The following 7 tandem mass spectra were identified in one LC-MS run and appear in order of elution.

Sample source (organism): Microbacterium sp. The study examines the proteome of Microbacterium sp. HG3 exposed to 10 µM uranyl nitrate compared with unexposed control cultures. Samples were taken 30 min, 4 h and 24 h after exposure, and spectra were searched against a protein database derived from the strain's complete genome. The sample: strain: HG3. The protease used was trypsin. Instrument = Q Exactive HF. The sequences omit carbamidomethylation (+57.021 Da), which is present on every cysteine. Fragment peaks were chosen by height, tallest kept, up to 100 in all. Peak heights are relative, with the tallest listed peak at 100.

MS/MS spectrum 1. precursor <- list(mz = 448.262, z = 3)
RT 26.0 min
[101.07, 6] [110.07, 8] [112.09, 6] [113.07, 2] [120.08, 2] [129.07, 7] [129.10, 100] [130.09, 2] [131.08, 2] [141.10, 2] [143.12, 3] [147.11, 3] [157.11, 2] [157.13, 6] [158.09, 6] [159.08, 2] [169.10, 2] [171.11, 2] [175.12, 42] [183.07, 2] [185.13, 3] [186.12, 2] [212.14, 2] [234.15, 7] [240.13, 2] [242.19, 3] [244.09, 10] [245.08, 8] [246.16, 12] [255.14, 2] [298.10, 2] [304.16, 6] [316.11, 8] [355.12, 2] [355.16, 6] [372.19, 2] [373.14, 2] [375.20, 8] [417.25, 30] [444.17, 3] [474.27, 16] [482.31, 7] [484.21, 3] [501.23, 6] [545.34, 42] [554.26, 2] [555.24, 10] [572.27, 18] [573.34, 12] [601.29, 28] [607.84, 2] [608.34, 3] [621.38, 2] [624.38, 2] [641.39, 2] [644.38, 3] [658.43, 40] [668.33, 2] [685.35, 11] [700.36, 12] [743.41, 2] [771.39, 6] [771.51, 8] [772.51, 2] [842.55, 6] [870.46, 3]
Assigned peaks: y(1) +R (175.12); y(2) +E (304.16); y(3) +L (417.25); y(4) +K (545.34); y(5) +L (658.43); y(6) +I (771.51); y(7) +A (842.55); y(11)(2+) (607.84); b(2) +KG (186.12); b(4) +AD (372.19); b(5) +E (501.23); b(6) +A (572.27); b(7) +I (685.35); y(1)-H2O (157.11); y(1)-NH3 (158.09); y(5)-NH3 (641.39); b(2)-NH3 (169.10); b(3)-NH3 (240.13); b(3)-H2O(2+) (120.08); b(4)-NH3 (355.16); b(5)-NH3 (484.21); b(6)-H2O (554.26); b(6)-NH3 (555.24); b(7)-NH3 (668.33); internal-GA-CO (101.07); internal-GA (129.07); internal-AI-CO (157.13); internal-AI (185.13); internal-LK (242.19); internal-GAD (244.09); internal-DE (245.08); internal-ADE-H2O (298.10); internal-ADE (316.11); internal-GADE (373.14); R-NH3 immonium (112.09); y(11)(2+) M+1 (608.34)
First choice: KGADEAILKLER
Estimated probability: 0.99
Mods: none | Matched intensity: 55% | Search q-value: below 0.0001
Further peaks fit a co-eluting peptide: RLESDVAVVEAR (3+, m/z 448.58): y(2) (246.16); y(3) (375.20); y(4) (474.27); y(5) (573.34); b(5) (601.29); y(6) (644.38); b(6) (700.36)

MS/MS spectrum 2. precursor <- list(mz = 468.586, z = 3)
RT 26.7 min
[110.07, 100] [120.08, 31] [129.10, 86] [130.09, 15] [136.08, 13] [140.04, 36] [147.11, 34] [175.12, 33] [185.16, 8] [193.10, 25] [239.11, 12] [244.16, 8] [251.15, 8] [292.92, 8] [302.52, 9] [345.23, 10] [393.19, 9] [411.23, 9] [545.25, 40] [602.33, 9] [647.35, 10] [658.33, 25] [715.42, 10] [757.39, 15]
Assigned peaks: y(1) +K (147.11); y(3) +TY (411.23); y(5) +VH (647.35); b(4) (545.25); b(5) +L (658.33); b(6) +V (757.39); y(1)-H2O (129.10); y(1)-NH3 (130.09); internal-HT (239.11); H immonium (110.07); Y immonium (136.08)
First choice: WRSDLVVHTYK
Estimated probability: 0.99
Mods: none | Matched intensity: 64% | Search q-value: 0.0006

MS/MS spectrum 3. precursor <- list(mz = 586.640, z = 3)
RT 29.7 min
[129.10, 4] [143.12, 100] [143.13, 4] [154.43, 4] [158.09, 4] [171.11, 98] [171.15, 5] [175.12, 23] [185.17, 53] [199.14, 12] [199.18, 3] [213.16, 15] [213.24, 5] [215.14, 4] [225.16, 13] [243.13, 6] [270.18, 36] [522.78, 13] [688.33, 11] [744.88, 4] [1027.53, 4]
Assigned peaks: y(1) +R (175.12); y(9)(2+) (522.78); y(12)(2+) +ESD (688.33); b(2) +AV (171.11); b(3) +V (270.18); y(1)-NH3 (158.09); a(2) (143.12); internal-VV-CO (171.15); internal-VI-CO (185.17); internal-VV (199.14); internal-VI (213.16); internal-IE-CO (215.14); internal-IE (243.13)
First choice: AVVIESDPETRGESLR
Estimated probability: 0.90
Mods: none | Matched intensity: 90% | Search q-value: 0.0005

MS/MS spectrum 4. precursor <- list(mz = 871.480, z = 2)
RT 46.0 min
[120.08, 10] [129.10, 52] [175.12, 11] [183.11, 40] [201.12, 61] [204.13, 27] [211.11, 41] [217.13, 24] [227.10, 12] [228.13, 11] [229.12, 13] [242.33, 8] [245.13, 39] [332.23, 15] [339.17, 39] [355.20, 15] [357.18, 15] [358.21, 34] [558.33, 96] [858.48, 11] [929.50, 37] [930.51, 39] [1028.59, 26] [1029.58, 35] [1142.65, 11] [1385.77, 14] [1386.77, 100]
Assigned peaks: y(2) +GK (204.13); y(3) +K (332.23); y(5) +PE (558.33); y(9) (929.50); y(10) +V (1028.59); y(13) +PFL (1385.77); b(2) +EV (229.12); b(3) +Q (357.18); y(1)-H2O (129.10); b(2)-H2O (211.11); b(3)-H2O (339.17); a(2) (201.12); internal-PF-CO (217.13); internal-PE (227.10); internal-VQ (228.13); internal-PF (245.13); internal-PEK (355.20); internal-PFL (358.21); F immonium (120.08); y(9) M+1 (930.51)
First choice: EVQPFLVANSVPEKGK
Estimated probability: 0.99
Mods: none | Matched intensity: 74% | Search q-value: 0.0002

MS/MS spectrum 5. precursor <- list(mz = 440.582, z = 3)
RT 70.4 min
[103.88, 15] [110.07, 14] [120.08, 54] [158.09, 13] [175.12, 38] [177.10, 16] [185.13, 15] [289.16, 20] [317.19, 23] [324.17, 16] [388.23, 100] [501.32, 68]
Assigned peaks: y(1) +R (175.12); y(3) +AA (317.19); y(4) +A (388.23); y(5) +I (501.32); y(1)-NH3 (158.09); a(2) (177.10); internal-IA (185.13); F immonium (120.08)
First choice: FGITTEAVIAAAR
Estimated probability: 0.90
Mods: none | Matched intensity: 83% | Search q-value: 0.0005

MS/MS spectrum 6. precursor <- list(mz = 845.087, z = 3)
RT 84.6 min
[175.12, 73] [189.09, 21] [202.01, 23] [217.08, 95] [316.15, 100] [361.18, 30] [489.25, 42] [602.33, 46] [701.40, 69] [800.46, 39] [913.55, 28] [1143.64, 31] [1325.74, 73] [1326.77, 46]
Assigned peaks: y(1) +R (175.12); y(3) +GE (361.18); y(4) +Q (489.25); y(5) +L (602.33); y(6) +V (701.40); y(7) +V (800.46); y(8) +I (913.55); y(12) (1325.74); b(2) +SE (217.08); b(3) +V (316.15); a(2) (189.09)
First choice: SEVFSTAEDNQPSVEIVVLQGER
Estimated probability: 0.90
Mods: none | Matched intensity: 86% | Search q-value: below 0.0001

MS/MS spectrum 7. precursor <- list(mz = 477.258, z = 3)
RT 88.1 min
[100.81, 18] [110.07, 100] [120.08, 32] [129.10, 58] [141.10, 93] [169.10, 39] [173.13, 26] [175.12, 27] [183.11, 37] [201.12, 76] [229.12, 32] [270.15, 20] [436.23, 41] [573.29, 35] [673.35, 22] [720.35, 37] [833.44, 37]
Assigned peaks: y(1) +R (175.12); y(4) +FGG (436.23); y(5) +H (573.29); y(6) +F (720.35); y(7) +L (833.44); b(2) +LD (229.12); a(2) (201.12); internal-PA-CO (141.10); internal-PA (169.10); internal-PAT (270.15); H immonium (110.07); F immonium (120.08)
First choice: LDPATVLFHFGGR
Estimated probability: 0.99
Mods: none | Matched intensity: 78% | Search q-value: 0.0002